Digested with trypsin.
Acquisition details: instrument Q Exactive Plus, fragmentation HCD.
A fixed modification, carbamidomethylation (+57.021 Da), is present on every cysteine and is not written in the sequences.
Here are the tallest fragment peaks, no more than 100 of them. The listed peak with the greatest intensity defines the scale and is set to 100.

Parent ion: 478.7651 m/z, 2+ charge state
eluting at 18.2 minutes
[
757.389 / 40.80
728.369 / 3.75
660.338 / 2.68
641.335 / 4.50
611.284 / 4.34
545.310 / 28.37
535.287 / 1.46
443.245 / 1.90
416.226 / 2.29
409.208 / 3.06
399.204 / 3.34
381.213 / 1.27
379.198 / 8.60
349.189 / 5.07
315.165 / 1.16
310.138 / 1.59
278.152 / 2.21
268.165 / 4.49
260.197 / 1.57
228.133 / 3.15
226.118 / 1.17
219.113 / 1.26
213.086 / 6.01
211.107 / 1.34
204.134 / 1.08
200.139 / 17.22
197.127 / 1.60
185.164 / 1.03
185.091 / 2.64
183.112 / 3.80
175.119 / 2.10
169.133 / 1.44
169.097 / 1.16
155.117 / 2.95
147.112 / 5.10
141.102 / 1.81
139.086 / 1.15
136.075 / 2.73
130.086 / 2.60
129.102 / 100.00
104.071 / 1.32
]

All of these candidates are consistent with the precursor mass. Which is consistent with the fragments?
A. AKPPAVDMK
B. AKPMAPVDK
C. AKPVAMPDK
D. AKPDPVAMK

D.

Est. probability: 99%
Ion assignments: 129.102 is y1-18, 757.389 is y7, 545.310 is y5, 200.139 is b2, 379.198 is y7^2, 213.086 is int(PD), 147.112 is y1, 349.189 is y3, 268.165 is int(PVA), 611.284 is int(PDPVAM), 183.112 is b2-17, 399.204 is int(PVAM), 409.208 is int(PDPV), 660.338 is y6, 185.091 is int(PD-28), 130.086 is y1-17, 278.152 is y2, 443.245 is y8^2, 197.127 is int(PV), 310.138 is int(PDP), 169.133 is int(PV-28)